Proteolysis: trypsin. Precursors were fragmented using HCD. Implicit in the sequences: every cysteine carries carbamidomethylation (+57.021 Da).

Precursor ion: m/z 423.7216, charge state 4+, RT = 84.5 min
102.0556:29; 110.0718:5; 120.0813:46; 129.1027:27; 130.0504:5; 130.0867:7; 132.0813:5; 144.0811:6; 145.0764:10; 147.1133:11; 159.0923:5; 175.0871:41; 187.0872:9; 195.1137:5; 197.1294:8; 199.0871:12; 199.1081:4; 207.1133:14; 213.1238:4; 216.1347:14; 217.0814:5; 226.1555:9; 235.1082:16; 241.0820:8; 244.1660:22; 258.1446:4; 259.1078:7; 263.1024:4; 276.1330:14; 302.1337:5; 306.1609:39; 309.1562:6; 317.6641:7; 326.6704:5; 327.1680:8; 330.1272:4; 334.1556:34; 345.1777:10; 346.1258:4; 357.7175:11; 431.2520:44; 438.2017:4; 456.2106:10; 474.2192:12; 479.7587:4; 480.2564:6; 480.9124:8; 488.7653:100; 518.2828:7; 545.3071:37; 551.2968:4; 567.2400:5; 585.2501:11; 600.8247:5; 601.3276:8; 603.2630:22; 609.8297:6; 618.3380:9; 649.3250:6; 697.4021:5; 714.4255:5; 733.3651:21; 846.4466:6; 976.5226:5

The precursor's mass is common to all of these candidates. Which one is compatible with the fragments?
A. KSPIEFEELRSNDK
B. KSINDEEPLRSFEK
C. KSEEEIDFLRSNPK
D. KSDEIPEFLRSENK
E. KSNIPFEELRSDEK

Candidate C. b and y ions matched in the spectrum: 3 for A, 2 for B, 14 for C, 2 for D and 3 for E.

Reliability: 0.99
Annotation: 102.0556 -> imm E | 120.0813 -> imm F | 129.1027 -> y1-H2O | 130.0867 -> y1-NH3 | 147.1133 -> y1 | 199.1081 -> b2-NH3 | 216.1347 -> b2 | 217.0814 -> int(SE) | 226.1555 -> y2-H2O | 235.1082 -> int(DF-CO) | 244.1660 -> y2 | 263.1024 -> int(DF) | 302.1337 -> b5 2+ | 327.1680 -> b3-H2O | 345.1777 -> b3 | 346.1258 -> int(SEE) | 357.7175 -> y6 2+ | 431.2520 -> y7 2+ | 456.2106 -> b4-H2O | 474.2192 -> b4 | 479.7587 -> y8-H2O 2+ | 480.2564 -> y8-NH3 2+ | 488.7653 -> y8 2+ | 545.3071 -> y9 2+ | 585.2501 -> b5-H2O | 600.8247 -> y10-H2O 2+ | 603.2630 -> b5 | 609.8297 -> y10 2+ | 697.4021 -> y6-NH3 | 714.4255 -> y6 | 976.5226 -> y8